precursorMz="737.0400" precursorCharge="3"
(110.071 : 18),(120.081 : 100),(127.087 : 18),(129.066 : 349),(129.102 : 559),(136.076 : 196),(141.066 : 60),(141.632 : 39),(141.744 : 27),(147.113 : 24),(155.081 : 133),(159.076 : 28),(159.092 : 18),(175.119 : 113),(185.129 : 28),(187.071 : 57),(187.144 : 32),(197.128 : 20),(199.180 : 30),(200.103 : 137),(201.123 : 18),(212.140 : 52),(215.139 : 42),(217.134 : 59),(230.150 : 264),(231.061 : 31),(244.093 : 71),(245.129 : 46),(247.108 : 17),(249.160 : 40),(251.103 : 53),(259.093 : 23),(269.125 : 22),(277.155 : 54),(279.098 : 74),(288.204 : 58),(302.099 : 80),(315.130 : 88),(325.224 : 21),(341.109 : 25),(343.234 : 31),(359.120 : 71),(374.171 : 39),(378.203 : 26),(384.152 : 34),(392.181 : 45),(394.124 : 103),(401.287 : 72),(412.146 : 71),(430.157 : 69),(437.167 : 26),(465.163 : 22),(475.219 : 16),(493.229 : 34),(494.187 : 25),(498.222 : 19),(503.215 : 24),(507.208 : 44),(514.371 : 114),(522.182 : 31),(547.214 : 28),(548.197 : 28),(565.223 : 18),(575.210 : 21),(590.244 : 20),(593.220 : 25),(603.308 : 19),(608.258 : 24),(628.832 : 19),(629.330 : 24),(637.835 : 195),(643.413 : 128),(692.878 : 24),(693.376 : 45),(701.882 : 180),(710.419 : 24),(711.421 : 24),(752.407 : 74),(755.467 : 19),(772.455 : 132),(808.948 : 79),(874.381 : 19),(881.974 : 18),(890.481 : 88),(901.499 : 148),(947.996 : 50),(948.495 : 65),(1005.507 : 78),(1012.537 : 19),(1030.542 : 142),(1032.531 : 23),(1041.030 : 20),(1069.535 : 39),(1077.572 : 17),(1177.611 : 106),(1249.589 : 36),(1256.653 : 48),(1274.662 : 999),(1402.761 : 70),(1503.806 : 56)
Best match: AGADDYLTKPFEEEELLLR
Reliability: firm
Modified residues: none; Monoisotopic mass: 2208.0950 Da; Matched intensity: 80%; Bond coverage: 18 of 18; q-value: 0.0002
Fragment matches: 120.081 [F immonium]; 129.066 [b2]; 136.076 [Y immonium]; 159.076 [int(AD-CO)]; 175.119 [y1]; 187.071 [int(AD)]; 187.144 [int(LT-CO)]; 197.128 [int(LT-H2O)]; 200.103 [b3]; 212.140 [int(TK-H2O)]; 215.139 [int(LT)]; 217.134 [int(PF-CO)]; 230.150 [int(TK)]; 231.061 [int(DD)]; 244.093 [int(GAD)]; 245.129 [int(PF)]; 249.160 [int(YL-CO)]; 251.103 [int(DY-CO)]; 259.093 [int(EE)]; 277.155 [int(YL)]; 279.098 [int(DY)]; 288.204 [y2]; 302.099 [int(ADD)]; 315.130 [b4]; 325.224 [int(LTK-H2O)]; 343.234 [int(LTK)]; 359.120 [int(GADD)]; 374.171 [int(PFE)]; 378.203 [int(YLT)]; 392.181 [int(DYL)]; 394.124 [int(DDY)]; 401.287 [y3]; 412.146 [b5-H2O]; 430.157 [b5]; 465.163 [int(ADDY)]; 493.229 [int(DYLT)]; 503.215 [int(PFEE)]; 507.208 [int(DDYL)]; 514.371 [y4]; 565.223 [a6]; 575.210 [b6-H2O]; 593.220 [b6]; 628.832 [y10-H2O^2+]; 629.330 [y10-H2O^2+ 13C]; 637.835 [y10^2+]; 643.413 [y5]; 692.878 [y11-H2O^2+]; 693.376 [y11-NH3^2+]; 701.882 [y11^2+]; 752.407 [y12^2+]; 772.455 [y6]; 808.948 [y13^2+]; 881.974 [y14-NH3^2+]; 890.481 [y14^2+]; 901.499 [y7]; 947.996 [y15^2+]; 948.495 [y15^2+ 13C]; 1005.507 [y16^2+]; 1012.537 [y8-H2O]; 1030.542 [y8]; 1041.030 [y17^2+]; 1069.535 [y18^2+]; 1177.611 [y9]; 1256.653 [y10-H2O]; 1274.662 [y10]; 1402.761 [y11]; 1503.806 [y12]

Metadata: The proteins had been digested by trypsin. Tandem mass spectra were obtained on Orbitrap Exploris 480 by means of HCD fragmentation.